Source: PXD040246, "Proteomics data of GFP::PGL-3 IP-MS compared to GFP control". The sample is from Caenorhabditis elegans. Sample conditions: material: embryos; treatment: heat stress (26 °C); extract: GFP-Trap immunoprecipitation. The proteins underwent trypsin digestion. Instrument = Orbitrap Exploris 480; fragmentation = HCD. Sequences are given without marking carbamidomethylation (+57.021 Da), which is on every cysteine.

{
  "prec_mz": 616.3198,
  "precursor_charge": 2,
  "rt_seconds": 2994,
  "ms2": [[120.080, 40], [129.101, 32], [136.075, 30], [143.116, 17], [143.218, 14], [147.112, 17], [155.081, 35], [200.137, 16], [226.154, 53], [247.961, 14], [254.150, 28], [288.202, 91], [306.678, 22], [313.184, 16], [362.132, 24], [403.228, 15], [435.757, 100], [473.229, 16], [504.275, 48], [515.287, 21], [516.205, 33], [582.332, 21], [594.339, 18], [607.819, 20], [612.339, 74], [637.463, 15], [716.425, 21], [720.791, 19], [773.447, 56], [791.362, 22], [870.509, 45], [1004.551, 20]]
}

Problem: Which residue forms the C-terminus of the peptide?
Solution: Arginine, R.

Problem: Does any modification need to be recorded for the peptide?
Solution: Yes, the peptide bears cyclisation to pyroglutamate on the N-terminus.

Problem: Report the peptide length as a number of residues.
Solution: It has 11 residues.

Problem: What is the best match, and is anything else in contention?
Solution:
* [-17.0265]-QYSPGVLTDLR, probability 0.99

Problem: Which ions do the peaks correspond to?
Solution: {"y8^2": 435.76, "y2": 288.20, "y7": 773.45, "y4": 504.28, "y8": 870.51, "PG internal": 155.08, "b5": 516.21, "Y immonium": 136.08, "PGV internal": 254.15, "b3": 362.13, "y6": 716.43, "y3": 403.23}

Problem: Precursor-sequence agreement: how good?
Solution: +0.5 ppm, based on a calculated m/z of 616.3195.